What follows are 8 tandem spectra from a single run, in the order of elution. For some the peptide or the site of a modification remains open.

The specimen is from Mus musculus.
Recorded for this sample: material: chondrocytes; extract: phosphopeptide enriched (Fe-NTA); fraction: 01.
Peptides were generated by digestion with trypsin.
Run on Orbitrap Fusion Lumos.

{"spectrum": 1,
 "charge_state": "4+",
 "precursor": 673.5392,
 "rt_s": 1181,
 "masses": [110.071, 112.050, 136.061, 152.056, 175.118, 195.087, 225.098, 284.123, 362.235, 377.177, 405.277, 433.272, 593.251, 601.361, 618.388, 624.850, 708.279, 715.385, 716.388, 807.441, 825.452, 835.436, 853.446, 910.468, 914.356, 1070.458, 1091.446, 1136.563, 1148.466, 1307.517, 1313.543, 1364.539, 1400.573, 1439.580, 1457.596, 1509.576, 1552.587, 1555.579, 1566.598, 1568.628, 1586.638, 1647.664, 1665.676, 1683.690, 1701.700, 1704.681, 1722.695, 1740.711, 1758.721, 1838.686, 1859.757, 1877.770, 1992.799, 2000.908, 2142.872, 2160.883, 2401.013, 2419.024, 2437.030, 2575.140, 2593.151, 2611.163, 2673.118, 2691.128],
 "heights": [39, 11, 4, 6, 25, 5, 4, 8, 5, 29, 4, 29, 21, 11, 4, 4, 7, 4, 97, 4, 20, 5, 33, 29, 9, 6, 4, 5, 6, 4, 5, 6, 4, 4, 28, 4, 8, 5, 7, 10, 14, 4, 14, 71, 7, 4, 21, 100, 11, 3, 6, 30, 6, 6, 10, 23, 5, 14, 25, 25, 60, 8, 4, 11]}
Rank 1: (tmtpro)-GAPADHGPEGSGGERHS(ph)DTDSDR 95%; or (tmtpro)-GAPADHGPEGS(ph)GGERHSDTDSDR 5%
These differ only in where the modification sits.
Elemental formula: C97[13C]7H161N34[15N]2O46P
Share of listed intensity explained: 70%
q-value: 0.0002
Precursor neutral mass: 2690.128 Da
Order taken from the database: P3-A4, P8-E9, G10-S17, T19-D20, S21-D22
Peaks accounted for, taking the likeliest candidate: 110.071: imm H; 175.118: y1; 195.087: int HG; 284.123: int PAD; 362.235: b1; 377.177: y3; 405.277: a2; 433.272: b2; 593.251: y5; 601.361: b4; 708.279: y6; 716.388: b5; 825.452: a6; 835.436: b6-H2O; 853.446: b6; 910.468: b7; 914.356: y8-H3PO4; 1070.458: y9-H3PO4; 1136.563: b9; 1313.543: y12-H3PO4; 1400.573: y13-H3PO4; 1457.596: y14-H3PO4; 1555.579: y14; 1586.638: y15-H3PO4; 1683.690: y16-H3PO4; 1740.711: y17-H3PO4; 1838.686: y17; 1877.770: y18-H3PO4; 1992.799: y19-H3PO4; 2000.908: b18-H3PO4; 2160.883: y21-H3PO4; 2419.024: b22-H3PO4; 2691.128: p

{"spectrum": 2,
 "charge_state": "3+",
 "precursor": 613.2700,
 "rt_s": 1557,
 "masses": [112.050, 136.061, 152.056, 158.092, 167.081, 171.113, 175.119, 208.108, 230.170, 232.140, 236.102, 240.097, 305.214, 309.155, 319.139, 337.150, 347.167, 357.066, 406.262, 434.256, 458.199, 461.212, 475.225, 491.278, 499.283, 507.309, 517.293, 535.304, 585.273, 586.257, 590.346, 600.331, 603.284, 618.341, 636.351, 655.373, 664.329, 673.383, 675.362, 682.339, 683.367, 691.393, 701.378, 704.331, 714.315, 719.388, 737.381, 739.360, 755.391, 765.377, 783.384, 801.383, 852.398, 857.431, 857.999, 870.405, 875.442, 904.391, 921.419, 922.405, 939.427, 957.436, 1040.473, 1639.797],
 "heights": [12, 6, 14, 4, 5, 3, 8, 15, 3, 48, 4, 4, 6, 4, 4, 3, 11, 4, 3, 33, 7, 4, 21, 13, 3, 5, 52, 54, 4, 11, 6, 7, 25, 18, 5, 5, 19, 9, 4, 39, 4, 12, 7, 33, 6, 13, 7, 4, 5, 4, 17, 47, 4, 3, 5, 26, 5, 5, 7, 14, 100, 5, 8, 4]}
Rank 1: (tmtpro)-ETM(ox)TSS(ph)PTQQDGR 85%; or (tmtpro)-ETM(ox)TS(ph)SPTQQDGR 10%
These differ only in where the modification sits.
Elemental formula: C63[13C]7H118N19[15N]2O32PS
Share of listed intensity explained: 58%
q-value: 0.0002
Precursor neutral mass: 1836.788 Da
Order taken from the database: S5-S6
Peaks accounted for, taking the likeliest candidate: 158.092: y1-NH3; 175.119: y1; 232.140: y2; 305.214: intact tag; 347.167: y3; 406.262: a1; 434.256: b1; 458.199: y4-NH3; 475.225: y4; 507.309: a2; 517.293: b2-H2O; 535.304: b2; 585.273: y5-H2O; 586.257: y5-NH3; 603.284: y5; 618.341: b3-CH4SO; 664.329: b3-H2O; 682.339: b3; 704.331: y6; 719.388: b4-CH4SO; 755.391: a4; 765.377: b4-H2O; 783.384: b4; 801.383: y7; 957.436: y9-H3PO4

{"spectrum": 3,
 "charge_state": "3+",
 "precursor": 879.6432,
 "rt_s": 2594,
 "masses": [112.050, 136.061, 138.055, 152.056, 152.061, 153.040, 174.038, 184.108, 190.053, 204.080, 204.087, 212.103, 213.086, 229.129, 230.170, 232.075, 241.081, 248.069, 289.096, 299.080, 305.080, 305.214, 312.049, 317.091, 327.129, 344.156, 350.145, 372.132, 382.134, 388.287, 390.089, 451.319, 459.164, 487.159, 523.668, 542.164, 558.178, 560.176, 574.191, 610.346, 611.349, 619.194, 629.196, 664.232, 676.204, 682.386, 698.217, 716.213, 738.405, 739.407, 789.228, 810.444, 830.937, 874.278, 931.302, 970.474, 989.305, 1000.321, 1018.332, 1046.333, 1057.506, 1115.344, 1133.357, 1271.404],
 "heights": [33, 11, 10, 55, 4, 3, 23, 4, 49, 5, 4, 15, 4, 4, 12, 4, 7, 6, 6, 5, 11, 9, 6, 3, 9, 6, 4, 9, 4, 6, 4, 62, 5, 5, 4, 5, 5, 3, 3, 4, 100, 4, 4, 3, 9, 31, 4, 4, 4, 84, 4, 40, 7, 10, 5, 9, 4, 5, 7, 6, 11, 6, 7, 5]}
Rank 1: (ac)-M(ox)DPNC(cam)SC(cam)ASDGS(ph)C(cam)SC(cam)AGAC(cam)K(tmtpro) 40%; or (ac)-M(ox)DPNC(cam)S(ph)C(cam)ASDGSC(cam)SC(cam)AGAC(cam)K(tmtpro) 30%; or (ac)-M(ox)DPNC(cam)SC(cam)AS(ph)DGSC(cam)SC(cam)AGAC(cam)K(tmtpro) 25%
These differ only in where the modification sits.
Precursor neutral mass: 2635.908 Da
Peaks accounted for, taking the likeliest candidate: 184.108: int PN-CO; 190.053: b1; 204.080: int C(cam)A-CO; 212.103: int PN; 213.086: int DP; 232.075: int C(cam)A; 241.081: b2-CH4SO; 248.069: int C(cam)S; 289.096: int C(cam)AG; 305.080: b2; 305.214: intact tag; 327.129: int DPN; 372.132: int PNC(cam); 451.319: y1; 459.164: int PNC(cam)S; 487.159: int DPNC(cam); 611.349: y2; 619.194: int PNC(cam)SC(cam); 676.204: b5; 682.386: y3; 739.407: y4; 810.444: y5; 970.474: y6; 1057.506: y7

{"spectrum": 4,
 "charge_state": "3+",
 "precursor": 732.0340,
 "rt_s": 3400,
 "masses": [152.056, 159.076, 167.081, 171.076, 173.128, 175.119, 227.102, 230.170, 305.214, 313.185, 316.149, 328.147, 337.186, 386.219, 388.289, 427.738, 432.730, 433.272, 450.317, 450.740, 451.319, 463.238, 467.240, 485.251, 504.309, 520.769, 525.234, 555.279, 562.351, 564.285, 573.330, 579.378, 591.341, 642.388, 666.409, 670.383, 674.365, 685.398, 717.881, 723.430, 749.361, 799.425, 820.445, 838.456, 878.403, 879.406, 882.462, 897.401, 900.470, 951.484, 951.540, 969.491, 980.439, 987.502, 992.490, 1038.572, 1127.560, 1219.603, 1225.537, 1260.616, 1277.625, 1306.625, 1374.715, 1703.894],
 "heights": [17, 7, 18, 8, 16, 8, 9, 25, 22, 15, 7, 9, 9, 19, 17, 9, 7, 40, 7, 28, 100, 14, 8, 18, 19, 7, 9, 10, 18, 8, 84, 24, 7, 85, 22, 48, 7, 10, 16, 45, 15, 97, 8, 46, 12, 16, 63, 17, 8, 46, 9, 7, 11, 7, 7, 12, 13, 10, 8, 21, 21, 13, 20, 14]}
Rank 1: (tmtpro)-QAS(ph)PETSASLDGSQK(tmtpro) 99%
Elemental formula: C76[13C]14H151N20[15N]4O36P
Share of listed intensity explained: 50%
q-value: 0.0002
Precursor neutral mass: 2193.080 Da
Order taken from the database: S3-E5, T6-A8
Peaks accounted for: 159.076: int SA; 227.102: int PE; 305.214: intact tag; 316.149: int SLD; 328.147: int PET; 433.272: b1; 451.319: y1; 504.309: b2; 562.351: y2-NH3; 573.330: b3-H3PO4; 579.378: y2; 666.409: y3; 670.383: b4-H3PO4; 723.430: y4; 799.425: b5-H3PO4; 820.445: y5-H2O; 838.456: y5; 897.401: b5; 900.470: b6-H3PO4; 951.540: y6; 980.439: b6-H2O; 987.502: b7-H3PO4; 1038.572: y7; 1225.537: b9-H2O

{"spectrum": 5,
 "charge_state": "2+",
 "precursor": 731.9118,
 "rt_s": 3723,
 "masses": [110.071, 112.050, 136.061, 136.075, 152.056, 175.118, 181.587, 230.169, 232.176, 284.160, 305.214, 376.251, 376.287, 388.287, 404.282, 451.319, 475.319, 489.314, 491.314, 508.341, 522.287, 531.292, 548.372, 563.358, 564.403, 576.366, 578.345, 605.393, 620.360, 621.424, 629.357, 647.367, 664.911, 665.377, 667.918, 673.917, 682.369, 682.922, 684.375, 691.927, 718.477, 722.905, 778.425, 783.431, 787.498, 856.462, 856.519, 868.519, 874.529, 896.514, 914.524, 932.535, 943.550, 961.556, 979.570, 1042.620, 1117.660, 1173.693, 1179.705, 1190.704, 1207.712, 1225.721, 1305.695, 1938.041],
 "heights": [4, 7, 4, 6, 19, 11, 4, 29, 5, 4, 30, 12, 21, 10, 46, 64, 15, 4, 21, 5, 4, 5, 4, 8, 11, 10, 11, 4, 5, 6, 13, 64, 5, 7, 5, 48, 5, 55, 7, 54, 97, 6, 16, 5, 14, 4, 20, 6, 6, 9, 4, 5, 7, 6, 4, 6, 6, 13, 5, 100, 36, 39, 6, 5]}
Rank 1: (tmtpro)-VSSS(ph)PGIK(tmtpro) 99%
Elemental formula: C49[13C]14H110N11[15N]4O21P
Share of listed intensity explained: 43%
Precursor neutral mass: 1461.809 Da
Order taken from the database: none
Peaks accounted for: 305.214: intact tag; 376.287: a1; 404.282: b1; 451.319: y1; 491.314: b2; 564.403: y2; 578.345: b3; 621.424: y3; 647.367: b4-H3PO4; 682.922: p-H3PO4^2+; 718.477: y4; 722.905: p-H2O^2+; 787.498: y5-H3PO4; 874.529: y6-H3PO4; 914.524: b7-H3PO4; 961.556: y7-H3PO4

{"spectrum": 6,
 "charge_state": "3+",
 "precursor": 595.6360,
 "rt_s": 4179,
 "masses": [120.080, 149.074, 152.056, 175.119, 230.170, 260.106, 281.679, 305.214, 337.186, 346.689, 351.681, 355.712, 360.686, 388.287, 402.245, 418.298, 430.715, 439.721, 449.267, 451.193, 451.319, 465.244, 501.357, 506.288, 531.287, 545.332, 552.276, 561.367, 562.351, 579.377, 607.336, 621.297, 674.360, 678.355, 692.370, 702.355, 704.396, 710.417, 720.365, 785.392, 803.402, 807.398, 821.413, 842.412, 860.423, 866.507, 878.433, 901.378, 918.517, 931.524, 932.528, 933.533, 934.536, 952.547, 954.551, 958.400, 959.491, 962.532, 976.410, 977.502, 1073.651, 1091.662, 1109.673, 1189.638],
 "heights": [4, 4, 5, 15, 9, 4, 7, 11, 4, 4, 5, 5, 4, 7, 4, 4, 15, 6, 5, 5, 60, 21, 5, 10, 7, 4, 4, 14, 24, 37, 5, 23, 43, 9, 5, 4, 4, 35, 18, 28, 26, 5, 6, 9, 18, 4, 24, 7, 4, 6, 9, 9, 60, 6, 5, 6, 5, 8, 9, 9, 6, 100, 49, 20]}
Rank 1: (tmtpro)-C(cam)SS(ph)VTGVMQK(tmtpro) 95%
Elemental formula: C59[13C]14H128N15[15N]4O25PS2
Share of listed intensity explained: 36%
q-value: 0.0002
Precursor neutral mass: 1783.886 Da
Order taken from the database: S3-T5
Peaks accounted for: 281.679: y2-NH3^2+; 305.214: intact tag; 355.712: y3^2+; 451.319: y1; 465.244: b1; 552.276: b2; 561.367: y2-H2O; 562.351: y2-NH3; 579.377: y2; 621.297: b3-H3PO4; 710.417: y3; 720.365: b4-H3PO4; 821.413: b5-H3PO4; 866.507: y5; 878.433: b6-H3PO4; 901.378: b5-H2O; 958.400: b6-H2O; 976.410: b6; 977.502: b7-H3PO4

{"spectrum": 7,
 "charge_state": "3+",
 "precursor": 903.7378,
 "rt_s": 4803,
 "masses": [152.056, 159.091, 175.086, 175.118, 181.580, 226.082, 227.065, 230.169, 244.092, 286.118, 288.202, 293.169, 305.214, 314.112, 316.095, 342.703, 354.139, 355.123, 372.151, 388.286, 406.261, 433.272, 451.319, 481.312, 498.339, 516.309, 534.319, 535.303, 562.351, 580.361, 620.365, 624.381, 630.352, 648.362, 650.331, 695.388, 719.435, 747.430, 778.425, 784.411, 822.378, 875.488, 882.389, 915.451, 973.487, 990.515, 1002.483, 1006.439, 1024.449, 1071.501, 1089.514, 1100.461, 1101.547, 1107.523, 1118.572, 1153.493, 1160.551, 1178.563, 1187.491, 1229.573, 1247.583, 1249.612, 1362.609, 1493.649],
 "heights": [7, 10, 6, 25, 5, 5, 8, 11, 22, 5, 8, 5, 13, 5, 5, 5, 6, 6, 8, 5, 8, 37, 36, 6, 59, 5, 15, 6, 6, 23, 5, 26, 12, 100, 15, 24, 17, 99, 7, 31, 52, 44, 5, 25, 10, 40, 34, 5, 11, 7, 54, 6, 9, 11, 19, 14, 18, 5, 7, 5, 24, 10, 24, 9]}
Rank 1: (tmtpro)-QTNVQDQMDSASSMC(cam)GS(ph)PLIR 99%
Elemental formula: C99[13C]7H179N30[15N]2O42PS3
Share of listed intensity explained: 71%
Precursor neutral mass: 2708.192 Da
Order taken from the database: D9-A11, S13-M14, C15-S17, P18-L19
Peaks accounted for: 175.118: y1; 244.092: int QD; 288.202: y2; 305.214: intact tag; 372.151: int QDQ; 433.272: b1; 481.312: y4-NH3; 498.339: y4; 516.309: b2-H2O; 534.319: b2; 620.365: a3; 624.381: y6-H3PO4; 630.352: b3-H2O; 648.362: b3; 719.435: a4; 747.430: b4; 784.411: y7-H3PO4; 875.488: b5; 882.389: y7; 915.451: y8-H3PO4; 973.487: b6-NH3; 990.515: b6; 1002.483: y9-H3PO4; 1089.514: y10-H3PO4; 1100.461: y9; 1101.547: b7-NH3; 1118.572: b7; 1160.551: y11-H3PO4; 1187.491: y10; 1247.583: y12-H3PO4; 1249.612: b8; 1362.609: y13-H3PO4; 1493.649: y14-H3PO4

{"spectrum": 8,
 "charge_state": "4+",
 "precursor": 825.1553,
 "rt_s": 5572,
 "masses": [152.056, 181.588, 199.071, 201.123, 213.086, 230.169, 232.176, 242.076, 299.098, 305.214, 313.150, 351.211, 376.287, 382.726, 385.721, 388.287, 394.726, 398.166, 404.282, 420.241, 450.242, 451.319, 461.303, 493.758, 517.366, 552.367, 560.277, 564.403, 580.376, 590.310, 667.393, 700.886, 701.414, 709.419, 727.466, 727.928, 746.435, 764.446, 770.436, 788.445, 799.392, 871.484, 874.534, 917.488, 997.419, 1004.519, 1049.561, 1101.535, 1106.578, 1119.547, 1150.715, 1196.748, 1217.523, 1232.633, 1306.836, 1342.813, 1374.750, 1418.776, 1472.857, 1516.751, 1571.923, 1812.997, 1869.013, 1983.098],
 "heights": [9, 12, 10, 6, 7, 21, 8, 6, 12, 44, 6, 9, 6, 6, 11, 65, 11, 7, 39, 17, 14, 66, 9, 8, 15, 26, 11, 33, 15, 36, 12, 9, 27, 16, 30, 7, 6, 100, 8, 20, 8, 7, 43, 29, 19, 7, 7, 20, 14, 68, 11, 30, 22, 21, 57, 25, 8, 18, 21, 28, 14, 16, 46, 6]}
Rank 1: (tmtpro)-VIS(ph)DSESDIGGS(ph)DVEFK(tmtpro)PDTK(tmtpro) 98%
Elemental formula: C118[13C]21H226N26[15N]6O54P2
Share of listed intensity explained: 50%
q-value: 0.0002
Precursor neutral mass: 3296.592 Da
Order taken from the database: S3-D4, S5-D8, I9-D13, E15-F16
Peaks accounted for: 213.086: int PD; 305.214: intact tag; 376.287: a1; 382.726: y4^2+; 404.282: b1; 451.319: y1; 517.366: b2; 552.367: y2; 580.376: int FK(tmtpro); 667.393: y3; 701.414: b4-H3PO4; 709.419: int EFK(tmtpro); 727.928: y7-H2O^2+; 746.435: y4-H2O; 764.446: y4; 788.445: b5-H3PO4; 799.392: b4; 917.488: b6-H3PO4; 1004.519: b7-H3PO4; 1049.561: y14-H3PO4^2+; 1119.547: b8-H3PO4; 1196.748: y5; 1217.523: b8; 1232.633: b9-H3PO4; 1472.857: y7; 1571.923: y8; 1812.997: y11-H3PO4; 1983.098: y13-H3PO4